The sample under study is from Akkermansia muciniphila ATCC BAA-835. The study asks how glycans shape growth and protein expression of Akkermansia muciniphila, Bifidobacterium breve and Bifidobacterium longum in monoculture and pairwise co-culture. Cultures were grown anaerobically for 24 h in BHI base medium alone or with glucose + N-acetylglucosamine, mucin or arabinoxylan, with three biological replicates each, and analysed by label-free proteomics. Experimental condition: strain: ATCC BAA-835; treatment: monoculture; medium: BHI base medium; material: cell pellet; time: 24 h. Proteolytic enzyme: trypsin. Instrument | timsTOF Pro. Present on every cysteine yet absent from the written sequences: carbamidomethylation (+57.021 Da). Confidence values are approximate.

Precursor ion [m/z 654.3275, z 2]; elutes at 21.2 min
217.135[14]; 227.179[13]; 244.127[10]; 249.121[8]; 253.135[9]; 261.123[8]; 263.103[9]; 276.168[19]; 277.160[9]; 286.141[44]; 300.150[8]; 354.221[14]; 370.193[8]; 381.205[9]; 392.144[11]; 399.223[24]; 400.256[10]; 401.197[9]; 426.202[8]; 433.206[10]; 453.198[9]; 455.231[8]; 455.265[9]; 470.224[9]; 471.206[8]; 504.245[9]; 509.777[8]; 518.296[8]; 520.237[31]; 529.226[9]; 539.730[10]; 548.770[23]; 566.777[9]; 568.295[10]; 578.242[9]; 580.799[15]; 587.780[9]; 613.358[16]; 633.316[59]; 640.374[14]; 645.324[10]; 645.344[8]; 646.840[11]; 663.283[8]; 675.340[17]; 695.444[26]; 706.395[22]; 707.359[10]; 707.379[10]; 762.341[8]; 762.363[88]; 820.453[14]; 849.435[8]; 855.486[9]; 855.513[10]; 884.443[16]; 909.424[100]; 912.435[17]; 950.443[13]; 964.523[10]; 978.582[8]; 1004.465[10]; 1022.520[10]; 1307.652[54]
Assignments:
| m/z | ion |
|---|---|
| 276.168 | y(2) |
| 520.237 | y(4) |
| 633.316 | y(5) |
| 762.363 | y(6) |
| 909.424 | y(7) |
| 1022.520 | y(8) |
| 568.295 | y(9)++ |
| 286.141 | b(3) |
| 399.223 | b(4) |
| 675.340 | b(6) |
| 645.324 | p-H2O++ |
| 1307.652 | p |
Hits: {"GDLLFEIEDTR": "high"}
Modifications: none | Molecular formula: C57H90N14O21 | Monoisotopic mass: 1306.6405 Da | Error: -0.0 ppm | Matched intensity: 45% | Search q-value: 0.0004 | Protein: Efflux transporter, RND family, MFP subunit (Amuc_2029, B2UP68) | Residues: 94-104 | Taxon: Akkermansia muciniphila | Measured neutral mass: 1306.640 Da | Order not fixed by the main ion series: G1-D2, E8-D9, T10-R11